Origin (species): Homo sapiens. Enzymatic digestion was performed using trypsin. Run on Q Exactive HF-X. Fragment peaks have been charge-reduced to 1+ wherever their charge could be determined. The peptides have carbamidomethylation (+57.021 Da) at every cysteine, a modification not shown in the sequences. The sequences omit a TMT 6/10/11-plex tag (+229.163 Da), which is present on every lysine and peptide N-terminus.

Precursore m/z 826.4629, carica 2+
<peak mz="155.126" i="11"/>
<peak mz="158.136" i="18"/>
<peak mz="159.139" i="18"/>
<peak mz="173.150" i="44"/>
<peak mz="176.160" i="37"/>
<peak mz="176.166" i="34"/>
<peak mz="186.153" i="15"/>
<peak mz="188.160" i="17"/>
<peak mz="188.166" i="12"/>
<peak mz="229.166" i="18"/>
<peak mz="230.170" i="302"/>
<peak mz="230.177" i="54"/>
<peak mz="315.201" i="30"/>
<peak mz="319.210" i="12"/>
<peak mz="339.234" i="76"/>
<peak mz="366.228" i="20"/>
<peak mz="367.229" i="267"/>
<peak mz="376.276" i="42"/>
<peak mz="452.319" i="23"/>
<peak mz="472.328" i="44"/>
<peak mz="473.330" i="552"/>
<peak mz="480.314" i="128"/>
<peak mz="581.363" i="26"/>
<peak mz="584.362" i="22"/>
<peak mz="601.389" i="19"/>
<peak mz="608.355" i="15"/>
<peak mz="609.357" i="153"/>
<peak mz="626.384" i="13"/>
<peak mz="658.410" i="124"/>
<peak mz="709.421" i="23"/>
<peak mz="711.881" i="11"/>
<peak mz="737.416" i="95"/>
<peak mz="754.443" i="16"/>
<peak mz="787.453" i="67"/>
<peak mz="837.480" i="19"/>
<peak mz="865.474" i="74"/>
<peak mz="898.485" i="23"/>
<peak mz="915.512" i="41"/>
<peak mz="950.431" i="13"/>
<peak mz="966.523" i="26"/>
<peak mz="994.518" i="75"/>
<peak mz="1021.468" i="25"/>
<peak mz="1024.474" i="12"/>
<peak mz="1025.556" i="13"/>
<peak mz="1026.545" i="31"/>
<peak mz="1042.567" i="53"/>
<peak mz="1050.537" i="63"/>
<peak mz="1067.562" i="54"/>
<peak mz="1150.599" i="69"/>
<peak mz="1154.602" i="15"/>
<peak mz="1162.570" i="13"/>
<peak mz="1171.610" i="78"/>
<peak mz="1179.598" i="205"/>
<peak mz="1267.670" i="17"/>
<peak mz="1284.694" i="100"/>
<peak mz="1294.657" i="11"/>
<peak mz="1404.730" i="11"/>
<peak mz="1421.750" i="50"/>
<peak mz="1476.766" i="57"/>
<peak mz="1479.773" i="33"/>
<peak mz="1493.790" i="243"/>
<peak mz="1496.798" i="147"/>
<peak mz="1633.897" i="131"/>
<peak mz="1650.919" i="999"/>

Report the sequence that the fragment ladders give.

Precursor m/z 826.4629 at 2+ works out to 1650.911 Da neutral mass.

Beginning at water plus a proton (19.018), read the y ions from the C-terminus:
y1 376.276: +357.258 = K(+229.16)
y2 473.330: +97.054 = P
y3 601.389: +128.059 = Q
y4 658.410: +57.021 = G
y5 787.453: +129.043 = E
y6 915.512: +128.059 = Q
What remains between the final y ion and the whole peptide (MH+)? 736.41 = an open gap

b fragments, read from the N-terminus, starting with one proton (1.007):
b1 367.229: +366.222 = H with the terminal +229.16
b2 480.314: +113.085 = L/I
b3 609.357: +129.043 = E
b4 737.416: +128.059 = Q
b5 865.474: +128.058 = Q
b6 994.518: +129.044 = E
b8 1179.598: +185.080 = a gap that may be A + N, or G + Q (this step gives no order)
MH+ - H2O - last b ion: 454.31 = a gap that may be K(+229.16) + P (this step gives no order)

The peptide assignment is HLEQQEGQPK, for which the calculated mass is 1650.910 Da. These steps cannot tell L from I.

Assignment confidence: 0.99
Ion assignments: cleaved tag = 230.17 | a1 = 339.23 | b1 = 367.23 | y1 = 376.28 | a2 = 452.32 | y2 = 473.33 | b2 = 480.31 | a3 = 581.36 | y3-NH3 = 584.36 | y3 = 601.39 | b3 = 609.36 | y4 = 658.41 | a4 = 709.42 | b4 = 737.42 | y5 = 787.45 | a5 = 837.48 | b5 = 865.47 | y6-NH3 = 898.49 | y6 = 915.51 | a6 = 966.52 | b6 = 994.52 | y7-H2O = 1025.56 | y7-NH3 = 1026.55 | y8-H2O = 1154.60 | b8-NH3 = 1162.57 | b8 = 1179.60